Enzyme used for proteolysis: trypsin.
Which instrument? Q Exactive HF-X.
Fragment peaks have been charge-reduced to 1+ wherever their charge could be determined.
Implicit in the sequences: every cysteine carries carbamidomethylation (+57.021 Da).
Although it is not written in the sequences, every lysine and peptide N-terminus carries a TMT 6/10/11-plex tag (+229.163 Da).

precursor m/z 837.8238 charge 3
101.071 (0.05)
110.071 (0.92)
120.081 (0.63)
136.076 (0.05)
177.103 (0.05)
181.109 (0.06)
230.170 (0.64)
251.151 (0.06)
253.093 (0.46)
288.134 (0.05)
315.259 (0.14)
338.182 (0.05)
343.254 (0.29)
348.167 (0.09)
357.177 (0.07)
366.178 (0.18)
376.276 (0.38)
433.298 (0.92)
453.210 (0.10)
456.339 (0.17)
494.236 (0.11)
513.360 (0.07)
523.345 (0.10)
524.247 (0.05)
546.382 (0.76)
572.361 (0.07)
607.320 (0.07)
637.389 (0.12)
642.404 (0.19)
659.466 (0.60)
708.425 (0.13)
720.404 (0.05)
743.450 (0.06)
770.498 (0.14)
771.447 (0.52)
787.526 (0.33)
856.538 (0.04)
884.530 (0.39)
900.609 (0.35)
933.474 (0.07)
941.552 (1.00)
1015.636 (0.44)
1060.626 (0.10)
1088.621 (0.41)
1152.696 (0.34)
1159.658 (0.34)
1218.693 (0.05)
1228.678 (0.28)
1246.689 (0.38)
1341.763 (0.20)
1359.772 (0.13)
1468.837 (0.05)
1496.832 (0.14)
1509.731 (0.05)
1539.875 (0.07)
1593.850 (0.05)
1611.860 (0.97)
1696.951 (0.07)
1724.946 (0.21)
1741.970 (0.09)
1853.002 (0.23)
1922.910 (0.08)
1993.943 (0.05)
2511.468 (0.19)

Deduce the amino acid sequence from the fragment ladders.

Precursor m/z 837.8238 at 3+ works out to 2510.450 Da neutral mass.

Series: y; read from: C-terminus; start: water plus a proton (19.018):
y1 376.276: +357.258 = K(+229.16)
y2 433.298: +57.022 = G
y3 546.382: +113.084 = L/I
y4 659.466: +113.084 = L/I
y5 787.526: +128.060 = Q
y6 900.609: +113.083 = L/I
y7 1015.636: +115.027 = D
y8 1152.696: +137.060 = H
Last y -> MH+ (whole peptide): 1358.76 = residues not identified by this step

Start at 1.007 (a proton) and follow the b series from the N-terminus:
b1 343.254: +342.247 = L/I with the terminal +229.16
b2 456.339: +113.085 = L/I
b3 513.360: +57.021 = G
b4 642.404: +129.044 = E
b5 771.447: +129.043 = E
b6 884.530: +113.083 = L/I
b7 941.552: +57.022 = G
b8 1088.621: +147.069 = F
b9 1159.658: +71.037 = A
b10 1246.689: +87.031 = S
b11 1359.772: +113.083 = L/I
b12 1496.832: +137.060 = H
b13 1611.860: +115.028 = D
b14 1724.946: +113.086 = L/I
b15 1853.002: +128.056 = Q

Answer: the peptide is ILGEELGFASLHDLQLLGK, with calculated mass 2510.451 Da. The steps do not tell L from I, so the letters chosen there are not shown by the ladders.

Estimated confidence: 0.99
What each peak is: 376.28 -> y1, 433.30 -> y2, 546.38 -> y3, 659.47 -> y4, 787.53 -> y5, 900.61 -> y6, 1015.64 -> y7, 1152.70 -> y8, 343.25 -> b1, 456.34 -> b2, 513.36 -> b3, 642.40 -> b4, 771.45 -> b5, 884.53 -> b6, 941.55 -> b7, 1088.62 -> b8, 1159.66 -> b9, 1246.69 -> b10, 1359.77 -> b11, 1496.83 -> b12, 1611.86 -> b13, 1724.95 -> b14, 1853.00 -> b15, 770.50 -> y5-17, 1228.68 -> b10-18, 1341.76 -> b11-18, 1593.85 -> b13-18, 315.26 -> a1, 743.45 -> a5, 856.54 -> a6, 1060.63 -> a8, 1218.69 -> a10, 1468.84 -> a12, 1696.95 -> a14, 2511.47 -> parent, 251.15 -> internal LH, 253.09 -> internal HD, 338.18 -> internal SLH, 357.18 -> internal DLQ, 366.18 -> internal LHD, 453.21 -> internal SLHD, 494.24 -> internal HDLQ, 101.07 -> imm. Q, 110.07 -> imm. H, 120.08 -> imm. F, 230.17 -> tag ion